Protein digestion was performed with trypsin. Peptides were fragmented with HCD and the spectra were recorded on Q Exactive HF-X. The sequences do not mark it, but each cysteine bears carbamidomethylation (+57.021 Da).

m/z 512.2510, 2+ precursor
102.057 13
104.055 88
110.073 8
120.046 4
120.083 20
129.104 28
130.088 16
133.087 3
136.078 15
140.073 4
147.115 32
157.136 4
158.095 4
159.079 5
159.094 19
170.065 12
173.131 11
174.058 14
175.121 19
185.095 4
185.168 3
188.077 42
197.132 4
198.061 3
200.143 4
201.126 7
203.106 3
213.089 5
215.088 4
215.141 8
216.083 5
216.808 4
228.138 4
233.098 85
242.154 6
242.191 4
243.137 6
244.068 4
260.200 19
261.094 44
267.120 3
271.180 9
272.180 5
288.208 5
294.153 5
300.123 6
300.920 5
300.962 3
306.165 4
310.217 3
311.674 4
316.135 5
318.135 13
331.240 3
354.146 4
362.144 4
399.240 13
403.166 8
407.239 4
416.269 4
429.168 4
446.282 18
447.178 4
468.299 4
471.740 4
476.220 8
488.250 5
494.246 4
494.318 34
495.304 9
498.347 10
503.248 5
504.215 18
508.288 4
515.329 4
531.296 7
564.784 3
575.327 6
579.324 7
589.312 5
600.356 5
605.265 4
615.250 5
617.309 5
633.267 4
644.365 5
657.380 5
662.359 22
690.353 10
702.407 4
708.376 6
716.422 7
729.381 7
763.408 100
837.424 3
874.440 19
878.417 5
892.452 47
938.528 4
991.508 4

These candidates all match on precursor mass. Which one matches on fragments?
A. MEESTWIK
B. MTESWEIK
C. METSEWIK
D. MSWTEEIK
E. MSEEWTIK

Chosen: C (METSEWIK). For the b and y ions, the match counts are 6 for A, 7 for B, 9 for C, 3 for D and 3 for E.

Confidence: firm
Fragment ions: imm E (102.057) | imm M (104.055) | y1-H2O (129.104) | y1-NH3 (130.088) | y1 (147.115) | imm W (159.094) | a2 (233.098) | y2-H2O (242.191) | y2 (260.200) | b2 (261.094) | int. ETS-H2O (300.123) | int. EW (316.135) | int. ETS (318.135) | b3 (362.144) | int. SEW (403.166) | y3 (446.282) | int. ETSE (447.178) | p-H2O++ (503.248) | int. TSEW (504.215) | y4 (575.327) | y5 (662.359) | y6 (763.408) | y7-H2O (874.440) | y7 (892.452)